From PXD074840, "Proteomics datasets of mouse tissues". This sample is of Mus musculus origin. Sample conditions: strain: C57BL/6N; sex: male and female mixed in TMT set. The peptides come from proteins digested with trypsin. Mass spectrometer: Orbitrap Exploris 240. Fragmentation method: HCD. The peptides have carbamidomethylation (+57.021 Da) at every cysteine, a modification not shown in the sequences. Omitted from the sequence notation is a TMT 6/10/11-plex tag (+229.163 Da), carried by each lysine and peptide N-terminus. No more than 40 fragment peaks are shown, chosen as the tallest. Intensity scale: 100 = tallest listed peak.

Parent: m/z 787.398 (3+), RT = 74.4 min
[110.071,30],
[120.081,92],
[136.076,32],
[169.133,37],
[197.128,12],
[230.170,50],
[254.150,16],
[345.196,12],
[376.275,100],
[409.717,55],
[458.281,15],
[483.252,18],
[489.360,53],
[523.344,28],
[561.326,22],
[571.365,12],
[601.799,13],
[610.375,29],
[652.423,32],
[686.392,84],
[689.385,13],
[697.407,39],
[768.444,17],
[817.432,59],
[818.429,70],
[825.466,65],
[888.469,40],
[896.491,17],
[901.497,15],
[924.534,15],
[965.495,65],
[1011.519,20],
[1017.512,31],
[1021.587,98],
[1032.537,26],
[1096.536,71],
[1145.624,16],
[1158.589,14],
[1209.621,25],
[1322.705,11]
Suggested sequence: EVLDMAENAFDDEYLK
Probability correct: 0.99
PTMs: only the fixed ones
Elemental formula: C99[13C]8H164N20[15N]2O35S
Intensity explained: 44%
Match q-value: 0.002
Source protein: Ecto-ADP-ribosyltransferase 3 (Art3, Q8R2G4)
Residues: 27-42
Organism: Mus musculus
Peptide ends: one end was not made by the enzyme
Peak annotations: 120.08 = imm. F; 136.08 = imm. Y; 230.17 = whole tag; 376.28 = y1; 458.28 = b2; 489.36 = y2; 571.37 = b3; 652.42 = y3; 686.39 = b4; 817.43 = b5; 888.47 = b6; 896.49 = y5; 1011.52 = y6; 1017.51 = b7; 1158.59 = y7